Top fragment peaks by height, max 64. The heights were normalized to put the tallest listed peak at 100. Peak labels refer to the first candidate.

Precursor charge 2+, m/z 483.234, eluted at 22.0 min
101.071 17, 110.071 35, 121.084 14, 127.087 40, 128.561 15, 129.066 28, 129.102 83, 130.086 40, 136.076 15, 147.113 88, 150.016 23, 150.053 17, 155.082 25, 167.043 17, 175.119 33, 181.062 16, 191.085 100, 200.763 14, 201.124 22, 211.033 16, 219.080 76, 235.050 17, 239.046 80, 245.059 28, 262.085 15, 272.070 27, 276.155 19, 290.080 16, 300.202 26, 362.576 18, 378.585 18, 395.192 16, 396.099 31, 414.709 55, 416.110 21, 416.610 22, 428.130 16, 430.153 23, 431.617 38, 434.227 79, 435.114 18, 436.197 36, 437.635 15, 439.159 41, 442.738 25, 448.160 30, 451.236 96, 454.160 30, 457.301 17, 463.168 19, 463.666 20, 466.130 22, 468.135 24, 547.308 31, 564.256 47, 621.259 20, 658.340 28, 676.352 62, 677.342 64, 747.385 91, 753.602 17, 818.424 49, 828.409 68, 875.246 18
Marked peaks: [(147.113, "y1 +K"), (276.155, "y2 +E"), (434.227, "y4 +AS"), (547.308, "y5 +I"), (676.352, "y6 +E"), (747.385, "y7 +A"), (818.424, "y8 +A"), (219.080, "b2 +M[+15.9949]A"), (129.102, "y1-H2O"), (130.086, "y1-NH3"), (658.340, "y6-H2O"), (155.082, "b2-CH4SO"), (191.085, "a2"), (451.236, "parent-CH4SO^2")]
Sequence: M[+15.9949]AAEIASEK
Conf.: 99%
Could also be: none
Molecular formula: C39H68N10O16S | Share of listed intensity explained: 40% | Observed mass: 964.453 Da

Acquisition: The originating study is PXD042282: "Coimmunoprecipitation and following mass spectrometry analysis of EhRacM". The sample under study is from Entamoeba histolytica HM-1:IMSS. Sample conditions: strain: HM-1:IMSS; material: trophozoites; genotype: empty vector (pEhEx-HA mock); treatment: DSP crosslinking; medium: BIS medium; extract: anti-HA co-immunoprecipitation eluate. Proteolytic enzyme: trypsin. The instrument was Orbitrap Fusion Lumos.